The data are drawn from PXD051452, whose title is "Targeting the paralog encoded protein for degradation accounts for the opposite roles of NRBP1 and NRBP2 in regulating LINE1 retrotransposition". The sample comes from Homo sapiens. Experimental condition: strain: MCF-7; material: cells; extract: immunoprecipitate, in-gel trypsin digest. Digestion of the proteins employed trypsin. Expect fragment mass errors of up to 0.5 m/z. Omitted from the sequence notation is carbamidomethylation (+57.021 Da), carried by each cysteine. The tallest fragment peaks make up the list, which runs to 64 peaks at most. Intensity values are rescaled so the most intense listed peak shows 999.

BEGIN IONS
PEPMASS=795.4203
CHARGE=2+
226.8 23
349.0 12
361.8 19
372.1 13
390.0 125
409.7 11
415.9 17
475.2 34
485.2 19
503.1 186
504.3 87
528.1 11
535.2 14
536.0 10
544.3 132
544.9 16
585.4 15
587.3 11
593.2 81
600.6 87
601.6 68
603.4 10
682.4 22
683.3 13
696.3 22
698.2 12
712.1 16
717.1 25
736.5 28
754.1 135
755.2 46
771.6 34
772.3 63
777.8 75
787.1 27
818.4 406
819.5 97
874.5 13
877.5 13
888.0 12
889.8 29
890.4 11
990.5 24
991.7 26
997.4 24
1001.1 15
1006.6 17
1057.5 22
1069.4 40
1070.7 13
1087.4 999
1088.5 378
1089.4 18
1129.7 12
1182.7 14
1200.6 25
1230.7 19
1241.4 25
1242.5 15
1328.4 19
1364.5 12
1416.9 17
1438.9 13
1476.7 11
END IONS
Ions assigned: y5 (593.2), y7 (818.4), y9 (990.5), y10 (1087.4), y10++ (544.3), y11 (1200.6), y11++ (600.6), y12++ (682.4), b3 (390.0), b4 (503.1), b7 (772.3), b9 (997.4), b11 (1241.4), y10-H2O (1069.4), a4 (475.2), y7 iso1 (819.5), y10 iso1 (1088.5), b11 iso1 (1242.5)
Suggested sequence: (+42.01)-LAYLPTAPQPFSSR
Reliability: 80%
Neutral mass: 1588.826 Da